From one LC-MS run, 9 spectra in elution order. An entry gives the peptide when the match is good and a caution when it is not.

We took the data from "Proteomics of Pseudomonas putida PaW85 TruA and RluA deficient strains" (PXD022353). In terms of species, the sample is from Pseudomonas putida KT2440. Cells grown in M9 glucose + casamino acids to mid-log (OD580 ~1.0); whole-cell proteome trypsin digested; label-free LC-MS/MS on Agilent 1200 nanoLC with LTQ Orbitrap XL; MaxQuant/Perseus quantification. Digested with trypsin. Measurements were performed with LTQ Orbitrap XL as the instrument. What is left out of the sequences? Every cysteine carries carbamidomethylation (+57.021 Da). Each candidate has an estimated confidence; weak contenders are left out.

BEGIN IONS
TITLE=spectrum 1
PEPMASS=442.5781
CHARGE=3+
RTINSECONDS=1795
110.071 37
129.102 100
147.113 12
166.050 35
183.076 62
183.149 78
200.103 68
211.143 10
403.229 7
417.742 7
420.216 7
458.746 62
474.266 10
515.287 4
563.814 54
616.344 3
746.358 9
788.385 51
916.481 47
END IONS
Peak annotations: {"129.102": "y1-H2O+", "183.149": "internal PI-CO", "200.103": "b2+", "183.076": "b2-NH3+", "458.746": "y10++", "563.814": "y12++", "788.385": "y9+", "916.481": "y10+", "147.113": "y1+", "211.143": "internal PI", "474.266": "y5+", "403.229": "y4+", "515.287": "y11++", "616.344": "y7+"}
Possible identities: {"AQPIKGDAAAGQAK": "99%"}
Mods: none
Monoisotopic mass: 1324.7099 Da
Explained intensity: 86%
Bond coverage: 8 of 13
Termini: one end was not made by the enzyme

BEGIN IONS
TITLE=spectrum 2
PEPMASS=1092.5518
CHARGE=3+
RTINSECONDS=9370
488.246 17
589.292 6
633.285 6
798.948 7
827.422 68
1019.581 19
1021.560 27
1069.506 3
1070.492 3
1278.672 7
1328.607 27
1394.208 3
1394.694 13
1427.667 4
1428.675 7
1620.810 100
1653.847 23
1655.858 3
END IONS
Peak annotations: {"827.422": "y14++", "1653.847": "y14+", "488.246": "y8++"}
Possible identities: {"REVGM[Oxidation]VFQHFNLFPHMTVLENLCLAQK isolated at M+1": "50%", "anything else": "50%"}

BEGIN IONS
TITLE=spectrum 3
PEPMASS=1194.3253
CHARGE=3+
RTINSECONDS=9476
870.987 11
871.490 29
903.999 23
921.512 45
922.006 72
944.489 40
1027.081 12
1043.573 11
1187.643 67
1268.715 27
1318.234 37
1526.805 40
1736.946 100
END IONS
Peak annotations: {"1736.946": "y22+", "922.006": "b17++ isotope", "1187.643": "p-NH3+++", "921.512": "b17++", "944.489": "y12+", "1526.805": "y20+", "871.490": "b16++ isotope", "870.987": "b16++"}
Possible identities: {"MGTIESLRPVKIEGTKTPIGGGAGAIVGGVAGSAVGGGR isolated at M+3": "60%", "anything else": "40%"}

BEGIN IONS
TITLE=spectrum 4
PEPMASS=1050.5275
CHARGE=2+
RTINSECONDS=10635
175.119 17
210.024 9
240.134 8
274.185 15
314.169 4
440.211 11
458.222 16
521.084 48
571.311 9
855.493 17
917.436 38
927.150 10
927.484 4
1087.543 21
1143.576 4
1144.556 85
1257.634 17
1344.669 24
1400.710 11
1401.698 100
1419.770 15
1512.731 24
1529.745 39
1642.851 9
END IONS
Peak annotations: {"1401.698": "y14+", "1144.556": "y11+", "1529.745": "y15+", "917.436": "y8+", "1344.669": "y13+", "1512.731": "y15-NH3+", "1087.543": "y10+", "1257.634": "y12+", "175.119": "y1+", "458.222": "b5+", "274.185": "y2+", "440.211": "b5-H2O+", "571.311": "b6+", "1642.851": "y16+", "240.134": "b3-H2O+", "314.169": "internal LEA"}
Possible identities: {"GSLEALQGSLGGLGNDEVQ[Deamidated]VR": "50%", "GSLEALQGSLGGLGN[Deamidated]DEVQVR": "45%"}

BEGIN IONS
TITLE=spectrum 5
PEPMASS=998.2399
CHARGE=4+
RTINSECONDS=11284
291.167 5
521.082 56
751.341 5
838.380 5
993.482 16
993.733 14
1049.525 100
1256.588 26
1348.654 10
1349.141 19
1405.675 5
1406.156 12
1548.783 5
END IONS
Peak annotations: {"1049.525": "y10+", "1256.588": "b21++", "1348.654": "b23++", "751.341": "b12++", "1405.675": "b24++", "291.167": "y3+"}
Possible identities: {"MQEHAERFETEIVFDHINAVDLANKPFTLQGDSGK isolated at M+3": "55%", "anything else": "45%"}

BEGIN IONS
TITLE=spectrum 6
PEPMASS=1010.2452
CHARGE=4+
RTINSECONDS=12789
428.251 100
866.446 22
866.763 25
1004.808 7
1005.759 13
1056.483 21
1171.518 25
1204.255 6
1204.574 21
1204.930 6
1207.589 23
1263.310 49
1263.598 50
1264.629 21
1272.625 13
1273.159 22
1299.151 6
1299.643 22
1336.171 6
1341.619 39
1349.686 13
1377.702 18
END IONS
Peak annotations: {"428.251": "y4+", "1341.619": "y13+", "1171.518": "y11+", "866.763": "b23+++", "1207.589": "b21++", "1299.643": "b23++", "1056.483": "y10+", "1377.702": "b25++", "1005.759": "p-H2O++++", "1204.255": "b33+++", "1336.171": "y25++"}
Possible identities: {"HLSEDEAQKTLDQ[Deamidated]ALPFRDAFIAVGLDSSEMGHPPSK": "30%", "HLSEDEAQ[Deamidated]KTLDQALPFRDAFIAVGLDSSEMGHPPSK": "10%", "HLSEDEAQKTLDQALPFRDAFIAVGLDSSEMGHPPSK isolated at M+1": "10%", "anything else": "50%"}

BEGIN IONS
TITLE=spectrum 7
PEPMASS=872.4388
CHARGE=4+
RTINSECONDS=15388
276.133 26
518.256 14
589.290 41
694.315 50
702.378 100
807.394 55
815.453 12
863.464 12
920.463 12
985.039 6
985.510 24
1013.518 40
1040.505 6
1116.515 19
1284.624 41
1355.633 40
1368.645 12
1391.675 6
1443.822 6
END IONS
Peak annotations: {"702.378": "y7+", "589.290": "y6+", "276.133": "internal GFA", "518.256": "y5+", "1368.645": "y12+", "815.453": "y8+", "1391.675": "b26++", "985.039": "b20++"}
Possible identities: {"RKPIIAAVSGFALGGGCELAM[Oxidation]MCDFILAADNAK isolated at M+3": "35%", "RKPIIAAVSGFALGGGCELAMM[Oxidation]CDFILAADNAK isolated at M+3": "25%", "anything else": "40%"}

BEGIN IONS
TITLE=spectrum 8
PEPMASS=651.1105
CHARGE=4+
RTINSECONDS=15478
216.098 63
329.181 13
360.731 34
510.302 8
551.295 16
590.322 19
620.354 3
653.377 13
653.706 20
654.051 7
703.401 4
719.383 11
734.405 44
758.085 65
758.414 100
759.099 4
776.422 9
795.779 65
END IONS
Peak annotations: {"758.414": "y20+++ isotope", "758.085": "y20+++", "795.779": "y21+++", "216.098": "b2+", "734.405": "y19+++", "360.731": "y5++", "653.706": "y17+++ isotope", "329.181": "b3+", "653.377": "y17+++", "510.302": "y8++", "620.354": "y16+++"}
Possible identities: {"SQLANEVIVLRDGADALDYLLRR isolated at M+1": "90%"}
Mods: none
Monoisotopic mass: 2599.4082 Da
Explained intensity: 86%
Bond coverage: 7 of 22

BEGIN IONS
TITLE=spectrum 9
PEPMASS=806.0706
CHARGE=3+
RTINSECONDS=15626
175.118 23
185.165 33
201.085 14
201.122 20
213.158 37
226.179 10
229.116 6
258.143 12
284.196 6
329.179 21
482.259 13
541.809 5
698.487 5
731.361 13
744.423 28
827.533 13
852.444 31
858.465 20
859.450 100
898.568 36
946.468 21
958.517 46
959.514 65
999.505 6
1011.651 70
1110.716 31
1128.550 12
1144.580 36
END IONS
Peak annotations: {"852.444": "b7+", "175.118": "y1+", "858.465": "b15++", "201.122": "a2+", "229.116": "b2+"}
Possible identities: {"VERIEPQGYGVQLVFSDGHER isolated at M+1": "35%", "VLAEVSPSSESVSAGVIDAEVQDK": "15%", "anything else": "50%"}